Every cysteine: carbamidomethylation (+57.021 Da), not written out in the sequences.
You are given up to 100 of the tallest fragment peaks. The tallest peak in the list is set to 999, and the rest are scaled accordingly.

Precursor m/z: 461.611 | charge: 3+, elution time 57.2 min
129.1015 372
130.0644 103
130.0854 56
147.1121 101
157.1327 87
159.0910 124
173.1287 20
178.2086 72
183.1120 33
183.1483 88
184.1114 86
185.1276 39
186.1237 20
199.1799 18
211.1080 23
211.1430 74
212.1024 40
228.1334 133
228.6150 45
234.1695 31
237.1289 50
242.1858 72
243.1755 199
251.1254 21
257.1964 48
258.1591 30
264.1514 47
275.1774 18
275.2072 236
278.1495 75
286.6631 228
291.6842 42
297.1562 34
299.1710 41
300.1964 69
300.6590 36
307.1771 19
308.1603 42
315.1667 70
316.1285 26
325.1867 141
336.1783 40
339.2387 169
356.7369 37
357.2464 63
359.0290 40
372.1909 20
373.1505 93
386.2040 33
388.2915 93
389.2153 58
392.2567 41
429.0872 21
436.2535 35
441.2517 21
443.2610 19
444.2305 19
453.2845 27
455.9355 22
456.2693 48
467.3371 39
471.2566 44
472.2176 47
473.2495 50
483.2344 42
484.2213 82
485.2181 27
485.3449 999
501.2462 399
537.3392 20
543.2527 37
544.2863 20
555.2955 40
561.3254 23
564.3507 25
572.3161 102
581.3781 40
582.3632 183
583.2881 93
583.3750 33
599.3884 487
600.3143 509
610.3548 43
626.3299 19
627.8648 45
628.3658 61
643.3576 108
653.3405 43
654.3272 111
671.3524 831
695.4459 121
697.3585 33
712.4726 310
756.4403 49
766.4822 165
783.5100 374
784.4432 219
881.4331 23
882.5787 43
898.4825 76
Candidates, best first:
1) KGEWVALNPLKK (confident, 99%)
Mods: none | Formula: C65H107N17O16 | Explained intensity: 83% | Measured neutral mass: 1381.811 Da | Stretches of unproven order: none
Annotation:
129.1015: y1-H2O
130.0854: y1-NH3
147.1121: y1
157.1327: AL-CO internal
159.0910: immonium W
183.1483: PL-CO internal
185.1276: AL internal
186.1237: b2
211.1430: PL internal
212.1024: NP internal
228.1334: LN internal
242.1858: LK internal
243.1755: y4²⁺
251.1254: b4²⁺
257.1964: y2-H2O
275.2072: y2
291.6842: y5-NH3²⁺
297.1562: b3-H2O
299.1710: ALN internal
300.1964: y5²⁺
300.6590: b5²⁺
315.1667: b3
316.1285: EW internal
325.1867: LNP internal
336.1783: b6²⁺
339.2387: PLK internal
356.7369: y6²⁺
373.1505: GEW internal
388.2915: y3
392.2567: y7²⁺
453.2845: NPLK internal
455.9355: precursor-NH3³⁺
467.3371: y4-H2O
472.2176: GEWV internal
473.2495: a4
483.2344: b4-H2O
484.2213: b4-NH3
485.3449: y4
501.2462: b4
572.3161: a5
582.3632: y5-NH3
583.2881: b5-NH3
599.3884: y5
600.3143: b5
627.8648: y11²⁺
628.3658: y11²⁺ isotope
643.3576: a6
653.3405: b6-H2O
654.3272: b6-NH3
671.3524: b6
695.4459: y6-NH3
712.4726: y6
756.4403: a7
766.4822: y7-NH3
783.5100: y7
784.4432: b7
882.5787: y8
898.4825: b8

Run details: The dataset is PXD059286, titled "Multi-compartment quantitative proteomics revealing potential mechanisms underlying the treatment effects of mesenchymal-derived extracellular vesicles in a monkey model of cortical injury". Derived from Macaca mulatta. Aged female rhesus monkeys received a cortical injury to the hand area of primary motor cortex and were given intravenous vehicle (PBS) or mesenchymal stromal cell-derived extracellular vesicles; brain tissue, CSF and plasma proteomes were profiled over time. These runs are depleted plasma collected 14 days after injury, before the second infusion, from six monkeys. Sample details: material: depleted plasma; health: cortical injury of primary motor cortex; time: 14 days after injury (before second infusion). Proteolytic enzyme: trypsin. Recorded with HCD fragmentation (instrument: Orbitrap Fusion Lumos).